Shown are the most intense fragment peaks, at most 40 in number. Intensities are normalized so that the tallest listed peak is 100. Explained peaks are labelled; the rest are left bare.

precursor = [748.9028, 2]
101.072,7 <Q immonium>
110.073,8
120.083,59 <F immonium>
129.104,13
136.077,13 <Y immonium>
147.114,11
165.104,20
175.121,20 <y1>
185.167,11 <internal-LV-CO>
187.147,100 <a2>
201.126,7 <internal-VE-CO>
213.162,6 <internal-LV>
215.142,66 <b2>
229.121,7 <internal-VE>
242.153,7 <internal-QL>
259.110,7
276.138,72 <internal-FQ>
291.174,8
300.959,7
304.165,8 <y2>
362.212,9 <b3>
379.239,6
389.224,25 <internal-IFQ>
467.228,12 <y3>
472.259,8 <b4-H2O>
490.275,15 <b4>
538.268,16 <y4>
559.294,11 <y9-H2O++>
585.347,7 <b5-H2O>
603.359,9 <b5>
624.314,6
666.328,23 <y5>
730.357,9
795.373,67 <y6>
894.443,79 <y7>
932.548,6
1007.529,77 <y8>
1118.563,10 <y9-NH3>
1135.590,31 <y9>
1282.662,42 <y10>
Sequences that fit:
1. TIFQLVEQAYER	firm, 99%
Mods: none
Molecular formula: C68H105N17O21
Backbone bonds with an ion: 10 of 11
Source protein: ATP-dependent DNA helicase RecG (recG, A0AAW9JXN6)
Position in protein: 156-167
Species: Carnobacterium maltaromaticum
Stretches of unproven order: T1-I2

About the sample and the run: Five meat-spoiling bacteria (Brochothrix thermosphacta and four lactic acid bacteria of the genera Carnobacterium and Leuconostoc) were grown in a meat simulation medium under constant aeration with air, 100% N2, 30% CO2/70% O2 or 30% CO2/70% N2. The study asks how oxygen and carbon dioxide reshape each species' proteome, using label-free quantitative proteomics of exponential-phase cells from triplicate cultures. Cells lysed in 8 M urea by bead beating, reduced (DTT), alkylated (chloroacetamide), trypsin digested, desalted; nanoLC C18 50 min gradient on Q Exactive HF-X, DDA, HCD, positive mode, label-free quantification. Sample details: material: bacterial cells; medium: meat simulation medium; time: exponential growth phase. Peptides were produced with trypsin as the protease. How were the spectra acquired? On Q Exactive HF-X, using HCD.